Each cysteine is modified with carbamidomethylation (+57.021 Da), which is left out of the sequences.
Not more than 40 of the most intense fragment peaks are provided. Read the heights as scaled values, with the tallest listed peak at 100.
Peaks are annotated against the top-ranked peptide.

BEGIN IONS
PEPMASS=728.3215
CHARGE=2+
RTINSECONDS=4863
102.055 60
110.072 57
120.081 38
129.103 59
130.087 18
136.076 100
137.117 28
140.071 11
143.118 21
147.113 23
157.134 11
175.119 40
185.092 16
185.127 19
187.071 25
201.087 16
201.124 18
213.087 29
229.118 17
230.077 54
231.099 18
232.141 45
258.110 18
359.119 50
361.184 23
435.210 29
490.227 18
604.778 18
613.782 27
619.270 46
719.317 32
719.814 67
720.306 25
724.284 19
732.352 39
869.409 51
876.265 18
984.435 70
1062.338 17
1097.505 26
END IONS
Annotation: {"175.119": "y1+", "232.141": "y2+", "361.184": "y3+", "490.227": "y4+", "619.270": "y5+", "732.352": "y6+", "869.409": "y7+", "435.210": "y7++", "984.435": "y8+", "1097.505": "y9+", "613.782": "y10++", "230.077": "b2+", "359.119": "b3+", "724.284": "b6+", "604.778": "y10-H2O++", "719.317": "p-H2O++", "719.814": "p-NH3++", "187.071": "int(EG)", "201.124": "int(LN[Deamidated]-CO)", "229.118": "int(LN[Deamidated])", "102.055": "E immonium", "110.072": "H immonium"}
Assignment: NDELN[Deamidated]HLEEEGR
How sure: firm, 99%
Could also be: nothing close
Elemental formula: C58H90N18O26 | Monoisotopic mass: 1454.6274 Da | Explained intensity: 63% | Bonds covered: 10 of 11 | Protein: E3 ubiquitin-protein ligase RNF213 (RNF213, Q63HN8) | Residues: 4192-4203 | Neutral mass: 1454.628 Da

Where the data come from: The sample analysed here came from Homo sapiens. Sample conditions: material: formalin-fixed paraffin-embedded tumor tissue; clinical group: diffuse large B-cell lymphoma; mixed: patient tumor and super-SILAC cell line standard; extract: tryptic peptides, strong anion exchange fractionation. The enzyme used for digestion was trypsin. Fragmentation = HCD.